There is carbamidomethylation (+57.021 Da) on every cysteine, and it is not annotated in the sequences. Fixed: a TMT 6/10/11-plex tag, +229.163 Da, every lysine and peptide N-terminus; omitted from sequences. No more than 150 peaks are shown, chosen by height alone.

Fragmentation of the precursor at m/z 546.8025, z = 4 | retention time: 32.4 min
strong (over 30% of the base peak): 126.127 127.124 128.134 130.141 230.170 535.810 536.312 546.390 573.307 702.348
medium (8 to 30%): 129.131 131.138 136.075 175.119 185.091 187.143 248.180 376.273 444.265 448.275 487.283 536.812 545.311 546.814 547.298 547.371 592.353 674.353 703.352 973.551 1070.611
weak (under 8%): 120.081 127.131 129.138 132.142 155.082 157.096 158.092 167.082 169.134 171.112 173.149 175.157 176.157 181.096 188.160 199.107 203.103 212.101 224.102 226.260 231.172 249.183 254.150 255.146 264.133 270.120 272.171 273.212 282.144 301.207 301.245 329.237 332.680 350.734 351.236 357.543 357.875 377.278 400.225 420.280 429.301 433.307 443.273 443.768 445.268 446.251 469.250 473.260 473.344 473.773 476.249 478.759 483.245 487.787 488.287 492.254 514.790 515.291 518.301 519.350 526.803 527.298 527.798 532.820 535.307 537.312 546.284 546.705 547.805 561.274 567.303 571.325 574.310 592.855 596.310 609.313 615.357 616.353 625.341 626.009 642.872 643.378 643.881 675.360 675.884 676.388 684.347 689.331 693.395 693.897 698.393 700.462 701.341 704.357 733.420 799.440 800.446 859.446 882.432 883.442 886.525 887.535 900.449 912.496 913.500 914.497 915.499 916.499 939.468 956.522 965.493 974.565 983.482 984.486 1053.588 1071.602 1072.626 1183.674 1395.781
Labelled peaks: 175.12 [y1 +R]; 272.17 [y2 +P]; 700.46 [y4 +AK]; 350.73 [y4++]; 886.53 [y6 +GE]; 443.77 [y6++]; 973.55 [y7 +S]; 487.28 [y7++]; 1070.61 [y8 +P]; 535.81 [y8++]; 357.54 [y8+++]; 592.35 [y9++ +L]; 642.87 [y10++ +T]; 693.40 [y11++ +T]; 329.24 [b1 +V]; 444.27 [b2 +D]; 573.31 [b3 +E]; 702.35 [b4 +E]; 900.45 [b6 +PT]; 158.09 [y1-NH3]; 255.15 [y2-NH3]; 956.52 [y7-NH3]; 1053.59 [y8-NH3]; 526.80 [y8-H2O++]; 527.30 [y8-NH3++]; 733.42 [y12-NH3++]; 684.35 [b4-H2O]; 882.43 [b6-H2O]; 983.48 [b7-H2O]; 301.25 [a1]; 674.35 [a4]; 157.10 [internal PS-CO]; 167.08 [internal PS-H2O]; 171.11 [internal PT-CO]; 181.10 [internal PT-H2O]; 185.09 [internal PS]; 199.11 [internal PT]; 203.10 [internal TT]; 429.30 [internal AK]; 230.17 [intact tag]; 126.13 [reporter]; 127.12 [reporter]; 127.13 [reporter]; 128.13 [reporter]; 129.13 [reporter]; 129.14 [reporter]; 130.14 [reporter]; 131.14 [reporter]; 132.14 [reporter iso1]; 231.17 [intact tag iso1]; 351.24 [y4++ iso1]; 357.88 [y8+++ iso1]; 445.27 [b2 iso1]; 487.79 [y7++ iso1]; 488.29 [y7++ iso2]; 527.80 [y8-NH3++ iso1]; 536.31 [y8++ iso1]; 536.81 [y8++ iso2]; 537.31 [y8++ iso3]; 574.31 [b3 iso1]; 592.86 [y9++ iso1]; 643.38 [y10++ iso1]; 643.88 [y10++ iso2]; 675.36 [a4 iso1]; 693.90 [y11++ iso1]; 703.35 [b4 iso1]; 704.36 [b4 iso2]; 883.44 [b6-H2O iso1]; 887.54 [y6 iso1]; 984.49 [b7-H2O iso1]
Ranked matches:
* VDEEPTTLPSGEAKPR (confidence 99%)
Molecular formula: C89[13C]8H160N22[15N]2O32 | Theoretical neutral mass: 2183.1840 Da | Precursor error: -1.4 ppm | Residues the ladder does not order: G11-E12, A13-K14

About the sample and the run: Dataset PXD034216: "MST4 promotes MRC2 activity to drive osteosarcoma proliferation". organism=Homo sapiens. Sample details: strain: SaOS-2; material: osteosarcoma cells; tmt mix: MST4 overexpression and empty vector control, three replicates each. The peptides come from proteins digested with trypsin. Spectra were recorded on Orbitrap Fusion using HCD fragmentation.